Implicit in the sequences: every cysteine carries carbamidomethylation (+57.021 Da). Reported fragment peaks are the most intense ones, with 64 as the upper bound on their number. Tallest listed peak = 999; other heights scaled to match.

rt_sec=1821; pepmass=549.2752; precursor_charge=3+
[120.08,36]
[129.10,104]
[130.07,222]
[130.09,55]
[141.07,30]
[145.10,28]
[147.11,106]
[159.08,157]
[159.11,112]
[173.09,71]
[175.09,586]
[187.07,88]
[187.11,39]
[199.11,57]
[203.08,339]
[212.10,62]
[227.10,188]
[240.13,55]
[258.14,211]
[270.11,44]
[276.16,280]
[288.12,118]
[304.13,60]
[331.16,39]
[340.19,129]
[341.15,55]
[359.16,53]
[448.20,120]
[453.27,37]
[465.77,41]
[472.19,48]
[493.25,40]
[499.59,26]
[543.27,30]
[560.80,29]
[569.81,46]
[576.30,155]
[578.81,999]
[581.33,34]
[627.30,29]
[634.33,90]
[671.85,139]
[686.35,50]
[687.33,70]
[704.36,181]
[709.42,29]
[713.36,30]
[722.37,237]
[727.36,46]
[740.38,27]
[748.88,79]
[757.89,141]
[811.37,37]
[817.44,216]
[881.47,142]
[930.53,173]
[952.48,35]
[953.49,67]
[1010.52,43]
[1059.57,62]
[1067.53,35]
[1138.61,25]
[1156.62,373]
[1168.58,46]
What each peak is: 129.10 = y(1)-H2O | 130.07 = y(2)-NH3^2+ | 130.09 = y(1)-NH3 | 141.07 = int. TG-H2O | 145.10 = int. AT-CO | 147.11 = y(1) | 159.08 = int. TG | 173.09 = int. AT | 175.09 = a(2) | 187.07 = int. GE | 199.11 = int. EP-CO | 203.08 = b(2) | 227.10 = int. EP | 258.14 = y(2)-H2O | 270.11 = int. TGE-H2O | 276.16 = y(2) | 288.12 = int. TGE | 304.13 = b(3) | 340.19 = int. PEL | 359.16 = int. ATGE | 448.20 = y(4) | 453.27 = int. PELI | 465.77 = y(8)^2+ | 472.19 = b(5)-H2O | 543.27 = precursor-H2O^3+ | 569.81 = y(10)-H2O^2+ | 576.30 = y(5) | 578.81 = y(10)^2+ | 581.33 = int. PELIQ | 634.33 = y(11)-H2O^2+ | 671.85 = y(12)^2+ | 686.35 = y(6)-H2O | 687.33 = y(6)-NH3 | 704.36 = y(6) | 709.42 = int. PELIQK | 713.36 = y(13)-H2O^2+ | 722.37 = y(13)^2+ | 748.88 = y(14)-H2O^2+ | 757.89 = y(14)^2+ | 811.37 = b(8)-H2O | 817.44 = y(7) | 930.53 = y(8) | 1059.57 = y(9) | 1138.61 = y(10)-H2O | 1156.62 = y(10)
Match: MATGEPELIQKGDEK
Probability: 99%
Mods: none | Elemental formula: C69H116N18O26S | Precursor error: +0.5 ppm | Share of listed intensity explained: 87% | Bonds covered: 12 of 14 | Protein: NosL family protein (SMUL_3232, A0AA86ARI7) | Protein positions: 1-15 | Taxon: Sulfurospirillum multivorans | Observed mass: 1644.804 Da

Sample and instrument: The study's record names Sulfurospirillum multivorans and Sulfurospirillum cavolei NBRC 109482. Conditions of this sample: material: cells; extract: crude extract, short SDS gel cleanup. Proteolysis was carried out with trypsin. Tandem mass spectra were obtained on Orbitrap Fusion by means of HCD fragmentation.